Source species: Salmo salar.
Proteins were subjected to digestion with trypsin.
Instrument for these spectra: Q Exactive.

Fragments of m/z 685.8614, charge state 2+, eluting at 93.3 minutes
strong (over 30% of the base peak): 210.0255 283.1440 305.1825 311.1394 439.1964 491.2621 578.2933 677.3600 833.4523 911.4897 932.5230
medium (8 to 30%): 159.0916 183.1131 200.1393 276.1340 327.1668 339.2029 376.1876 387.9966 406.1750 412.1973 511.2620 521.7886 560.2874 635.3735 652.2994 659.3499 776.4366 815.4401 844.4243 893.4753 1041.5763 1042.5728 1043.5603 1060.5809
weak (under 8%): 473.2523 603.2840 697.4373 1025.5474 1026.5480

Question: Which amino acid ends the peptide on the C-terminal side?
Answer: It is lysine (K).

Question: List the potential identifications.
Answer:
1. YFQVGVVSWGTK, probability 99%

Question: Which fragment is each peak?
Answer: y3 at 305.1825; y4 at 491.2621; y5 at 578.2933; y6 at 677.3600; y7 at 776.4366; y8 at 833.4523; y9 at 932.5230; y10 at 1060.5809; b2 at 311.1394; b3 at 439.1964; y4-H2O at 473.2523; y5-H2O at 560.2874; y6-H2O at 659.3499; y8-H2O at 815.4401; y10-H2O at 1042.5728; y10-NH3 at 1043.5603; y10-H2O++ at 521.7886; a2 at 283.1440; int(FQ) at 276.1340; imm W at 159.0916

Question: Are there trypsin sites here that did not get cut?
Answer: Zero missed sites.

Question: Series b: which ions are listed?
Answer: b2 and b3.

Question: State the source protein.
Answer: C3/C5 convertase (si:ch1073-280e3.1, A0A1S3NRD5), residues 752 to 763.

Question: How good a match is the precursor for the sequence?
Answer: The calculated m/z comes out at 685.8588, for an error of +3.8 ppm.